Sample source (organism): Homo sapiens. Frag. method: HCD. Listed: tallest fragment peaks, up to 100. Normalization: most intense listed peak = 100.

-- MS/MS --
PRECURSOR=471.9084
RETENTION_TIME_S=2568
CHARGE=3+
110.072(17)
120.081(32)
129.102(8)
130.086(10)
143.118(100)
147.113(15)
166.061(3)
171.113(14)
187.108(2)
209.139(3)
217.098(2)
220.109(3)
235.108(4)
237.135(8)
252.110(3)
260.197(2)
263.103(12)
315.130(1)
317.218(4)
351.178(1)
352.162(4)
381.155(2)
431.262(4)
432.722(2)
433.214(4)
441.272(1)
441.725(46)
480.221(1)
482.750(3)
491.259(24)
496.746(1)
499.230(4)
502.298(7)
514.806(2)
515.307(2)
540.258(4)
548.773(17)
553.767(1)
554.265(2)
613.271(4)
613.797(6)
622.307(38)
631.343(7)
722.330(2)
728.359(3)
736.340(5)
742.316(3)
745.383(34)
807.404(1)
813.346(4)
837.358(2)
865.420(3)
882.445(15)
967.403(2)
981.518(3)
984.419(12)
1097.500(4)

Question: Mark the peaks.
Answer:
y1 +K 147.113
y2 +I 260.197
y3 +G 317.218
y4 +N 431.262
y5 +A 502.298
y6 +E 631.343
y7 +N 745.383
y8 +H 882.445
y8++ 441.725
y9 +V 981.518
y9++ 491.259
y10++ +D 548.773
y11++ +F 622.307
b2 +GL 171.113
b10 1097.500
y1-H2O 129.102
y1-NH3 130.086
y7-NH3 728.359
y8-NH3 865.420
y8-H2O++ 432.722
y9-NH3++ 482.750
y11-NH3++ 613.797
a2 143.118
internal VH-CO 209.139
internal FD-CO 235.108
internal VH 237.135
internal HN 252.110
internal FD 263.103
internal NEA 315.130
internal VHN 351.178
internal DVH 352.162
internal HNE 381.155
internal VHNE 480.221
internal FDVH 499.230
immonium H 110.072
immonium F 120.081

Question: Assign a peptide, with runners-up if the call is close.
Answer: GLFDVHNEANGIK (99%)

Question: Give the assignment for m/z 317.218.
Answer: m/z 317.218, ion y3, the last 3 residues (GIK), charge 1+.

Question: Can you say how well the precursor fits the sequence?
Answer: The expected m/z is 471.9089, making the error -1.0 ppm.

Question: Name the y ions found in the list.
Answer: y1, y2, y3, y4, y5, y6, y7, y8, y9, y10 and y11.